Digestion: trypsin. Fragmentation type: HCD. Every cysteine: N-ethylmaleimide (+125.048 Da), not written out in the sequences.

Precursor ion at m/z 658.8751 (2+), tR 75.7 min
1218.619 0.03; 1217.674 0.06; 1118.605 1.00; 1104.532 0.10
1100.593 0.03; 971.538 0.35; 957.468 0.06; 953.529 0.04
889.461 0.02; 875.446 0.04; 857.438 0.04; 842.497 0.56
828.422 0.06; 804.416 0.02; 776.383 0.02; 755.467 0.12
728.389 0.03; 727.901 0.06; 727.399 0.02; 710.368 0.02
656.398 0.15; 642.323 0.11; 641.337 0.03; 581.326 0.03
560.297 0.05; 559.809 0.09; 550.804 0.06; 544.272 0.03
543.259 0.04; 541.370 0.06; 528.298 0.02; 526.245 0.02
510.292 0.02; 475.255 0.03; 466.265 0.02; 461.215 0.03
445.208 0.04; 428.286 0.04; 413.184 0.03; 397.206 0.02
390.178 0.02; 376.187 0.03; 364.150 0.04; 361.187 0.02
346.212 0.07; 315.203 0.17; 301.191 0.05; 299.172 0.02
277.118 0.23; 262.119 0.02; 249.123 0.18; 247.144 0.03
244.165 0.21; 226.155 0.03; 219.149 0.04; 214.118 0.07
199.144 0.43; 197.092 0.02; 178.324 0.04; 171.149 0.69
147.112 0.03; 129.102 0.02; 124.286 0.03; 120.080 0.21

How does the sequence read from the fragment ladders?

The precursor m/z of 658.8751 at charge 2+ translates to a neutral mass of 1315.736 Da.

From a start of water plus a proton (19.018), the y ions read from the C-terminal end:
y1 147.112: +128.094 = K
y2 244.165: +97.053 = P
y3 315.203: +71.038 = A
y4 428.286: +113.083 = L/I
y5 541.370: +113.084 = L/I
y6 656.398: +115.028 = D
y7 755.467: +99.069 = V
y8 842.497: +87.030 = S
y9 971.538: +129.041 = E
y10 1118.605: +147.067 = F
y11 1217.674: +99.069 = V
From the last y ion to the whole peptide (MH+): 99.07 = V

Here is the b series, read from the N-terminus and starting from a proton (1.007):
b2 199.144: +198.137 = possibly V + V
b3 346.212: +147.068 = F
b4 475.255: +129.043 = E
b? 776.383: +301.128 = residues not identified by this step
b? 889.461: +113.078 = L/I

Spectrum assigned to VVFESVDLLAPK (calc. 1315.739 Da). The masses do not tell L from I, so that choice is not read from the ladders.

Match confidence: 99%
Marked peaks:
mz,ion
147.112,y1 +K
244.165,y2 +P
315.203,y3 +A
428.286,y4 +L
541.370,y5 +L
656.398,y6 +D
755.467,y7 +V
842.497,y8 +S
971.538,y9 +E
1118.605,y10 +F
559.809,y10 2+
1217.674,y11 +V
199.144,b2 +VV
346.212,b3 +F
475.255,b4 +E
776.383,b7 +SVD
889.461,b8 +L
129.102,y1-H2O
226.155,y2-H2O
953.529,y9-H2O
1100.593,y10-H2O
550.804,y10-H2O 2+
544.272,b5-H2O
171.149,a2
219.149,VF-CO internal
247.144,VF internal
249.123,FE-CO internal
277.118,FE internal
364.150,FES internal
376.187,VFE internal
120.080,immonium F